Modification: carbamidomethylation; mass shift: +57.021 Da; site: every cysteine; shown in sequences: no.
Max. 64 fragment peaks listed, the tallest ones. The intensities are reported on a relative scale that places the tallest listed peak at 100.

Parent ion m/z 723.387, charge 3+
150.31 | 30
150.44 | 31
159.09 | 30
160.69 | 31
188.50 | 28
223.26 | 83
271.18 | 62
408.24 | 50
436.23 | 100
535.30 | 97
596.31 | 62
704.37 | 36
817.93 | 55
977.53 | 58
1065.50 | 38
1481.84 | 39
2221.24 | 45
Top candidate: AGGIHVLTIDDREKTPNFGK
Confidence in the match: toss-up
Precursor neutral mass: 2167.139 Da
Fragment assignments:
- b5, 436.23
- b6, 535.30
- y10^2, 596.31
- b10, 977.53
- a5, 408.24

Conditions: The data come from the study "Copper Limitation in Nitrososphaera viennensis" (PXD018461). Taxon: Nitrososphaera viennensis EN76. The study examines how the soil ammonia-oxidizing archaeon Nitrososphaera viennensis responds to copper limitation induced by the chelator TETA. Transcriptomics compared copper-limited and copper-replete cultures. Proteomics covered only two copper-limited cultures harvested on day 13, with no control proteomes. Sample conditions: strain: EN76; material: cells; treatment: copper limitation (TETA chelator); time: 13 days; extract: TRIzol protein extract. Proteolysis was carried out with trypsin. Instrument: Q Exactive Plus. Fragment m/z values are singly charged equivalents where a charge could be assigned, and as recorded otherwise.